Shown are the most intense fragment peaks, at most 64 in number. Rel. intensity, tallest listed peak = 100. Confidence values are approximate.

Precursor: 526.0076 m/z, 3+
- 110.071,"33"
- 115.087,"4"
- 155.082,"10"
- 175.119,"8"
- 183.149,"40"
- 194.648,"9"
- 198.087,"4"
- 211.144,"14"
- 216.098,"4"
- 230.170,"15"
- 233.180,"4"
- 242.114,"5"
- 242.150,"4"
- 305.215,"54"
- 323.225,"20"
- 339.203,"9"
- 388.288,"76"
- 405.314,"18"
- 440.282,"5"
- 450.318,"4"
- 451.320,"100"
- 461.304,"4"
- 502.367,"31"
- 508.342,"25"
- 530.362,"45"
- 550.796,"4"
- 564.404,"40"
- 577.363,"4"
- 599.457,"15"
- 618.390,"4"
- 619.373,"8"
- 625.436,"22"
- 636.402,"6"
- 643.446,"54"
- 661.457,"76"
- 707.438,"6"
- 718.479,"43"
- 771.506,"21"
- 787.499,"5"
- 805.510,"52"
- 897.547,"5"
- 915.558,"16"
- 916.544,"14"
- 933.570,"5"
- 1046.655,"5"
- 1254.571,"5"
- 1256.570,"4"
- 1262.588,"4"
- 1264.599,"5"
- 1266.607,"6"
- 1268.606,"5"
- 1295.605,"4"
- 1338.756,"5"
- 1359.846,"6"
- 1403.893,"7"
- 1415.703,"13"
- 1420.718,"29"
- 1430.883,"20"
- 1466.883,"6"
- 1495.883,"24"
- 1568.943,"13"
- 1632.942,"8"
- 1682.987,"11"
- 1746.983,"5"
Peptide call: K[TMTpro]PIQSGPLK[TMTpro]
Conf.: very likely
Modifications: a TMTpro tag on K1 and a TMTpro tag on K9; Elemental formula: C60[13C]14H128N14[15N]4O18; Share of listed intensity explained: 62%; Backbone bonds with an ion: 7 of 8; Source protein: MICOS complex subunit Mic60 (Immt, Q3KR86); Residues: 102-110; Measured neutral mass: 1575.001 Da
Annotation: int GP (155.082) | int PI-CO (183.149) | int QS-H2O (198.087) | int PI (211.144) | int QS (216.098) | int SGP (242.114) | int IQ (242.150) | tag ion (305.215) | int PIQ (339.203) | a_1 (405.314) | y_1 (451.320) | a_2 (502.367) | b_2 (530.362) | y_2 (564.404) | b_3-H2O (625.436) | b_3 (643.446) | y_3 (661.457) | y_4 (718.479) | b_4 (771.506) | y_5-H2O (787.499) | y_5 (805.510) | b_6-H2O (897.547) | b_6 (915.558) | y_6-NH3 (916.544) | y_6 (933.570) | y_7 (1046.655)

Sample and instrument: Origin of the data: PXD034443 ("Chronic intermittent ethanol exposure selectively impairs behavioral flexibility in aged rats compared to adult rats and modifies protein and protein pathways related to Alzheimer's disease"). The sample was sourced from Rattus norvegicus. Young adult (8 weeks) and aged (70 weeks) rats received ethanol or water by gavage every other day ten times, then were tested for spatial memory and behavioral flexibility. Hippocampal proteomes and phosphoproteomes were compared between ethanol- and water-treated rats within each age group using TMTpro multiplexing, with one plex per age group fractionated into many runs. Sample conditions: material: hippocampus; time: young adult (8 weeks old at start); tmt mix: ethanol gavage and water gavage rats; fraction: 10. Peptides were generated by digestion with trypsin. Acquired on Q Exactive HF.